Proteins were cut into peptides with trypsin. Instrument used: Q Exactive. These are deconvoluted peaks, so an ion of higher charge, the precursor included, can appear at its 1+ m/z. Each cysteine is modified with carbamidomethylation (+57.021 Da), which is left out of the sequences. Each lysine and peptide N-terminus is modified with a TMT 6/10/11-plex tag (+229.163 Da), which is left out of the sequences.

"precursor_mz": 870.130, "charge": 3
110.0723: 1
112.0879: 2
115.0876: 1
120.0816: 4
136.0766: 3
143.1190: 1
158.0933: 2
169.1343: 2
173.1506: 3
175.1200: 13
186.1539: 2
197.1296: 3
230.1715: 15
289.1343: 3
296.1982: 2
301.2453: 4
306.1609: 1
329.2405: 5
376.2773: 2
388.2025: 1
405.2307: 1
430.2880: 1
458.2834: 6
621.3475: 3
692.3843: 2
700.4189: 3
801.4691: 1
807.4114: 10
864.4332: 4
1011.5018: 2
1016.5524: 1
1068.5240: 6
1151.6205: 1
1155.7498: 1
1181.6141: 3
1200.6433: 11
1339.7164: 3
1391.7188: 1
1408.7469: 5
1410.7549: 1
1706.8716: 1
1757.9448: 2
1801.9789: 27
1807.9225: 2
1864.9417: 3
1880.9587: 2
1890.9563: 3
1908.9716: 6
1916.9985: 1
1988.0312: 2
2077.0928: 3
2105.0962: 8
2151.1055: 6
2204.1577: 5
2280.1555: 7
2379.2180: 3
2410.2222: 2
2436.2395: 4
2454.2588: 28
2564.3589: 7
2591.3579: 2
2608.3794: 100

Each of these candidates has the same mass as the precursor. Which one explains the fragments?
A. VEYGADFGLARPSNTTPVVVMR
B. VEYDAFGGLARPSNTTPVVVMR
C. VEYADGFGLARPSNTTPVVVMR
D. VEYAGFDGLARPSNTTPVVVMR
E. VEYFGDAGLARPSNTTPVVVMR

Answer: C
b and y ions with a match: 23 for A, 24 for B, 27 for C, 24 for D and 22 for E.

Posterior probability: 99%
Fragment annotation:
y(1): 175.1200
y(2): 306.1609
y(3): 405.2307
y(6): 700.4189
y(7): 801.4691
y(9): 1016.5524
y(11): 1200.6433
y(17): 1801.9789
y(18): 1916.9985
y(19): 1988.0312
y(20): 2151.1055
y(21): 2280.1555
b(1): 329.2405
b(2): 458.2834
b(3): 621.3475
b(4): 692.3843
b(5): 807.4114
b(6): 864.4332
b(7): 1011.5018
b(8): 1068.5240
b(9): 1181.6141
b(11): 1408.7469
b(14): 1706.8716
b(15): 1807.9225
b(16): 1908.9716
b(18): 2105.0962
b(19): 2204.1577
y(1)-NH3: 158.0933
y(2)-NH3: 289.1343
y(3)-NH3: 388.2025
y(12)-NH3: 1339.7164
y(13)-NH3: 1410.7549
b(11)-NH3: 1391.7188
b(16)-H2O: 1890.9563
a(1): 301.2453
a(2): 430.2880
a(18): 2077.0928
prec: 2608.3794
internal-PV-CO: 169.1343
internal-PV: 197.1296
internal-PVV: 296.1982
R-NH3 immonium: 112.0879
F immonium: 120.0816
Y immonium: 136.0766
intact tag: 230.1715